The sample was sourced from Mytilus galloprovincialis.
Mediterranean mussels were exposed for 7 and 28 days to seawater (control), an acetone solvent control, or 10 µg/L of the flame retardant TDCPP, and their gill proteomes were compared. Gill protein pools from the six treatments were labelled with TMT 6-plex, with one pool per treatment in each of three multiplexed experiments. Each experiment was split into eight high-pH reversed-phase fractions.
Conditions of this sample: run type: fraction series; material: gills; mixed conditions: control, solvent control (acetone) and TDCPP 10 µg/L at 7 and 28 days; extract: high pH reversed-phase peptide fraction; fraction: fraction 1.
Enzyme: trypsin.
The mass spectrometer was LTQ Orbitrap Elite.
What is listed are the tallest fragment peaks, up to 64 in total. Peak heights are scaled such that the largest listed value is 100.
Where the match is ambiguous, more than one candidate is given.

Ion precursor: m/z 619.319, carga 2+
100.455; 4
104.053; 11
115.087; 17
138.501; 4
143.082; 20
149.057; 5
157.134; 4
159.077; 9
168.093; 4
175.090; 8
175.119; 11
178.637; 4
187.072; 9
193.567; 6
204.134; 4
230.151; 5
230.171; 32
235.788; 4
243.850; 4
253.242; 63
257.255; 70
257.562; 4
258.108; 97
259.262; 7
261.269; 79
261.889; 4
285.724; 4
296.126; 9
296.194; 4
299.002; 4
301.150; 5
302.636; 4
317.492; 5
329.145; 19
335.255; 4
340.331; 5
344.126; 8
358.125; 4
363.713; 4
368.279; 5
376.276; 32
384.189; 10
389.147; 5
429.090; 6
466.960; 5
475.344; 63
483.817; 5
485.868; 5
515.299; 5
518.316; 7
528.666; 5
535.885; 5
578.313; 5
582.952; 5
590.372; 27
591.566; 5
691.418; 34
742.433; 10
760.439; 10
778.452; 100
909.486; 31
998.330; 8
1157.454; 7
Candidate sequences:
* AADAMSTDVK(tmt)	99%
Mods: a TMT 6/10/11-plex tag on K10; Theoretical neutral mass: 1236.6223 Da; Bonds covered: 8 of 9; Taxon: Mytilus galloprovincialis; Neutral mass: 1236.623 Da
What each peak is:
imm(M) 104.053
a_2 115.087
b_2 143.082
internal AD-CO 159.077
internal AD 187.072
tag ion 230.171
b_3 258.108
a_4 301.150
b_4 329.145
y_1 376.276
internal ADAM 389.147
y_2 475.344
y_3 590.372
y_4 691.418
y_5-H2O 760.439
y_5 778.452
y_6 909.486